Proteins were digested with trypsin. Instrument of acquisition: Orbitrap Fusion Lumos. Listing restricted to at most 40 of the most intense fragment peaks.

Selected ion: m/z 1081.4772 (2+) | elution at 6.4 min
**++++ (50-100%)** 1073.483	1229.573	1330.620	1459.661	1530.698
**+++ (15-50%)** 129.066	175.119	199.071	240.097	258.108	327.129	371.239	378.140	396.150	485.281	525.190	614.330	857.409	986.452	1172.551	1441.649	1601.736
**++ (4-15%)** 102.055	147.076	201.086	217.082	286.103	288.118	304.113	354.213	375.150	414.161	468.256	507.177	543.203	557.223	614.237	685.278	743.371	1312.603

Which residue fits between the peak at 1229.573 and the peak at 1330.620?
Taking the difference yields 101.047, in agreement with threonine (T), residue mass 101.048.

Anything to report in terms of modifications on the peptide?
No, none to report.

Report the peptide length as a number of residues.
20 residues.

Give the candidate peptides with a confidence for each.
EQSSEAAETGVSENEENPVR (prob. 0.99)

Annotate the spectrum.
- 175.119: y1
- 371.239: y3
- 485.281: y4
- 614.330: y5
- 743.371: y6
- 857.409: y7
- 986.452: y8
- 1073.483: y9
- 1172.551: y10
- 1229.573: y11
- 1330.620: y12
- 1459.661: y13
- 1530.698: y14
- 1601.736: y15
- 258.108: b2
- 354.213: y3-NH3
- 468.256: y4-NH3
- 1312.603: y12-H2O
- 1441.649: y13-H2O
- 240.097: b2-H2O
- 327.129: b3-H2O
- 414.161: b4-H2O
- 543.203: b5-H2O
- 614.237: b6-H2O
- 685.278: b7-H2O
- 102.055: a1
- 199.071: internal-SE-H2O
- 201.086: internal-EA
- 217.082: internal-SE
- 286.103: internal-SSE-H2O
- 288.118: internal-SEA
- 304.113: internal-SSE
- 375.150: internal-SSEA

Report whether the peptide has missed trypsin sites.
There are none.